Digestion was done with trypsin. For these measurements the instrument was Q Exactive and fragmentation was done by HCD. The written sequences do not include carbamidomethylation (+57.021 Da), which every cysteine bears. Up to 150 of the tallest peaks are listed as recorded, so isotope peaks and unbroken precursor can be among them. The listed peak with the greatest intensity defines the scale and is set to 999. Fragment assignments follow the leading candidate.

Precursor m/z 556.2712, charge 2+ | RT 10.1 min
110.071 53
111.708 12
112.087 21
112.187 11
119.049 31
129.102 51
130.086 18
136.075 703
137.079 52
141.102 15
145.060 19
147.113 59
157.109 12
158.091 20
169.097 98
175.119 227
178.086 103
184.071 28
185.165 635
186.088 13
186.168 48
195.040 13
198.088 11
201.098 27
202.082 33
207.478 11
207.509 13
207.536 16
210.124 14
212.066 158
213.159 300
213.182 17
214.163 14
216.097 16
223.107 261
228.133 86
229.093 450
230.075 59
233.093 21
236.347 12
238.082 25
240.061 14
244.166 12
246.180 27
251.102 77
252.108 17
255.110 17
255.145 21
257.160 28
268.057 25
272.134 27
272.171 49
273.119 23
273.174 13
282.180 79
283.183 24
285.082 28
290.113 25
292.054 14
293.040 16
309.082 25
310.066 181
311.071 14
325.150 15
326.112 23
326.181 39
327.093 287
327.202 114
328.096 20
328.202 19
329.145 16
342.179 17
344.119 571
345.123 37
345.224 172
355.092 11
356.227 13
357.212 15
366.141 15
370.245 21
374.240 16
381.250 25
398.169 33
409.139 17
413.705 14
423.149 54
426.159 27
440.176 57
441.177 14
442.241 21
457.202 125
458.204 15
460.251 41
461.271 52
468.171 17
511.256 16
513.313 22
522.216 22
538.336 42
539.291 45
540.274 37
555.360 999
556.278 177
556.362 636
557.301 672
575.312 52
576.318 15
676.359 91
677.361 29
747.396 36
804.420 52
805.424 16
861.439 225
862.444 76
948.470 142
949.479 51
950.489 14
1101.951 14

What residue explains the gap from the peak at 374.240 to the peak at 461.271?
The spacing of 87.031 matches serine (S), whose residue mass is 87.032.

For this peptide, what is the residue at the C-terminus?
K (lysine).

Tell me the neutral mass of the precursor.
1110.528 Da [(m/z − 1.00728) × 2].

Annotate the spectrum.
ion	m/z
y1 +K	147.113
y2 +V	246.180
y3 +Q	374.240
y4 +S	461.271
y5 +N	575.312
y6 +T	676.359
y7 +A	747.396
y8 +G	804.420
y9 +G	861.439
y10 +S	948.470
b2 +YS	251.102
y1-H2O	129.102
y1-NH3	130.086
y3-H2O	356.227
y3-NH3	357.212
b2-H2O	233.093
b3-H2O	290.113
a2	223.107
internal-SGG-H2O	184.071
internal-GGA	186.088
internal-SGG	202.082
internal-SGGA	273.119
Y immonium	136.075
Y immonium isotope	137.079
b2 isotope	252.108
y5 isotope	576.318
y6 isotope	677.361
y8 isotope	805.424
y9 isotope	862.444
y10 isotope	949.479
y10 2nd isotope	950.489

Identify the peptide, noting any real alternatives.
YSGGATNSQVK
Conf.: 0.99